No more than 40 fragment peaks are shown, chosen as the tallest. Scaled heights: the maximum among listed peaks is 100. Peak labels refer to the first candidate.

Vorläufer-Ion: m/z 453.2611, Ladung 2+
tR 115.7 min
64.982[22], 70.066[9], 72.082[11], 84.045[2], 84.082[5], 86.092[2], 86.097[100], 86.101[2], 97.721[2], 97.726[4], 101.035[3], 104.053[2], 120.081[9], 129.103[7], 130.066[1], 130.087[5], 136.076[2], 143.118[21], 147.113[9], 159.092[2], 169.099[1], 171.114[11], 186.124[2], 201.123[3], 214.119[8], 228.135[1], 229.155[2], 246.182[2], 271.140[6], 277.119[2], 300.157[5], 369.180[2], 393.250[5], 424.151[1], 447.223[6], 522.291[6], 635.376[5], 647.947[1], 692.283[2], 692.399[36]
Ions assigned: 147.113 -> y1+ +K, 246.182 -> y2+ +V, 393.250 -> y3+ +F, 522.291 -> y4+ +E, 635.376 -> y5+ +L, 692.399 -> y6+ +G, 101.035 -> b1+ +(carb)-G, 214.119 -> b2+ +L, 271.140 -> b3+ +G, 129.103 -> y1-H2O+, 130.087 -> y1-NH3+, 229.155 -> y2-NH3+, 186.124 -> a2+, 143.118 -> LG-CO internal, 171.114 -> LG internal, 277.119 -> EF internal, 300.157 -> GLE internal, 447.223 -> GLEF internal, 72.082 -> imm(V), 84.045 -> imm(E-H2O), 84.082 -> imm(K-NH3), 86.097 -> imm(L/I), 120.081 -> imm(F)
Peptide candidates:
  (carb)-GLGLEFVK - more likely than not, 70%
  (carb)-GIGLEFVK - less likely, 15%
I/L variants: identical fragment masses.

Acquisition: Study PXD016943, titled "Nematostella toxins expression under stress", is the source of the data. The origin of the sample is Nematostella vectensis. Conditions of this sample: material: whole polyps (3 females pooled); strain: North Carolina population; treatment: control (20 °C, normal conditions). Digestion of the proteins employed trypsin. Fragmentation by HCD; spectra measured on Q Exactive.